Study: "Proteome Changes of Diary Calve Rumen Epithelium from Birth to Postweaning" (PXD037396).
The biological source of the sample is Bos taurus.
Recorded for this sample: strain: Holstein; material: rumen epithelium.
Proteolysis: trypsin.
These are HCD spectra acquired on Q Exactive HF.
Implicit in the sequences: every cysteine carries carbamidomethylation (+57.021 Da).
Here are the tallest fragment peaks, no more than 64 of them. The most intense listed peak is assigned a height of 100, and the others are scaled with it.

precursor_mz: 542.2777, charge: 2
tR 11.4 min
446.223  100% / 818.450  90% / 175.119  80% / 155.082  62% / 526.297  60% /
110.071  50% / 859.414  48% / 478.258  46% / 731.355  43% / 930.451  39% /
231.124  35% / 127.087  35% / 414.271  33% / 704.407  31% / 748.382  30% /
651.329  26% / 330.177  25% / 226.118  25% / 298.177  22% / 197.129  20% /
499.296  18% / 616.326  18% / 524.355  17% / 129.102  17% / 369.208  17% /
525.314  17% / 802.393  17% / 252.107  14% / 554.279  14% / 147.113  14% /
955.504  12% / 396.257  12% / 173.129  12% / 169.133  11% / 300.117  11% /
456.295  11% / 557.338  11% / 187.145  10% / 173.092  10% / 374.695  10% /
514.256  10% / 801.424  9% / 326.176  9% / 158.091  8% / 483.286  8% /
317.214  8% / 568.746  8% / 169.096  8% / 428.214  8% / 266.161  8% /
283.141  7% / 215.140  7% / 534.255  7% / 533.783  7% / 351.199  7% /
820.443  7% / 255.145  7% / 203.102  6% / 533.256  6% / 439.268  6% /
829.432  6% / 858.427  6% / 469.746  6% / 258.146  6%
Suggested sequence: GPAGANGLP[Oxidation]GEK
Conf.: favoured, 70%
Measured neutral mass: 1082.541 Da
Ions assigned:
| m/z | ion |
|---|---|
| 127.09 | a2 |
| 129.10 | y1-H2O |
| 147.11 | y1 |
| 155.08 | b2 |
| 226.12 | b3 |
| 255.15 | a4 |
| 258.15 | y2-H2O |
| 283.14 | b4 |
| 300.12 | internal-P[Oxidation]GE |
| 428.21 | y4-H2O |
| 446.22 | y4 |
| 616.33 | y6 |
| 801.42 | y8 |
| 858.43 | y9 |